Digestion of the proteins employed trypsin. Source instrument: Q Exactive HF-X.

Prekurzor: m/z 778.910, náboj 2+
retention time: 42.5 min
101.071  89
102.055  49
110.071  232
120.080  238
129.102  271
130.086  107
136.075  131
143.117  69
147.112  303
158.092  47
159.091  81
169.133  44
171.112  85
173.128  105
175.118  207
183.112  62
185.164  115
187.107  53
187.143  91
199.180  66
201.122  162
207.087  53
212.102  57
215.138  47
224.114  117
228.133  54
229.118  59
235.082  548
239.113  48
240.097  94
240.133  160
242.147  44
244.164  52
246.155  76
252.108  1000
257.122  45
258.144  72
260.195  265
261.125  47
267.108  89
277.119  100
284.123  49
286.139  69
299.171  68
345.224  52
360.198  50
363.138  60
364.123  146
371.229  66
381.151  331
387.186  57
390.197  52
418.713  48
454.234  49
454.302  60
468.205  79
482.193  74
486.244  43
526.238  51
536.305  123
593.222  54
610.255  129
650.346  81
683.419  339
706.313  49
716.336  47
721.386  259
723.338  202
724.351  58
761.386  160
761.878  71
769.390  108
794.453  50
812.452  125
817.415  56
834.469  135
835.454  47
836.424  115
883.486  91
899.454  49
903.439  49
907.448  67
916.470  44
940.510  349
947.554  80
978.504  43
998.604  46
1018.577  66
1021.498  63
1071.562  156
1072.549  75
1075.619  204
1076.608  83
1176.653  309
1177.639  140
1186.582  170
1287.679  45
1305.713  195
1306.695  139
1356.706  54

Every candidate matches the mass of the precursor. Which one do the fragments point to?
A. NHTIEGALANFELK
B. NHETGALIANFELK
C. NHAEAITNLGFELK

Choose B, NHETGALIANFELK. b and y ions that find a matching peak: 14 for A, 21 for B and 6 for C.

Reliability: 99%
Matched peaks:
m/z 102.055: imm E
m/z 110.071: imm H
m/z 120.080: imm F
m/z 129.102: y1-H2O+
m/z 130.086: y1-NH3+
m/z 147.112: y1+
m/z 224.114: a2+
m/z 235.082: b2-NH3+
m/z 239.113: internal HE-CO
m/z 242.147: internal GAL
m/z 252.108: b2+
m/z 260.195: y2+
m/z 267.108: internal HE
m/z 277.119: internal FE
m/z 299.171: internal IAN
m/z 363.138: b3-H2O+
m/z 364.123: b3-NH3+
m/z 371.229: y3-H2O+
m/z 381.151: b3+
m/z 390.197: internal FEL
m/z 418.713: b8++
m/z 454.234: b9++
m/z 482.193: b4+
m/z 536.305: y4+
m/z 593.222: b6-NH3+
m/z 610.255: b6+
m/z 650.346: y5+
m/z 706.313: b7-NH3+
m/z 721.386: y6+
m/z 723.338: b7+
m/z 834.469: y7+
m/z 836.424: b8+
m/z 907.448: b9+
m/z 947.554: y8+
m/z 1018.577: y9+
m/z 1021.498: b10+
m/z 1075.619: y10+
m/z 1176.653: y11+
m/z 1287.679: y12-H2O+
m/z 1305.713: y12+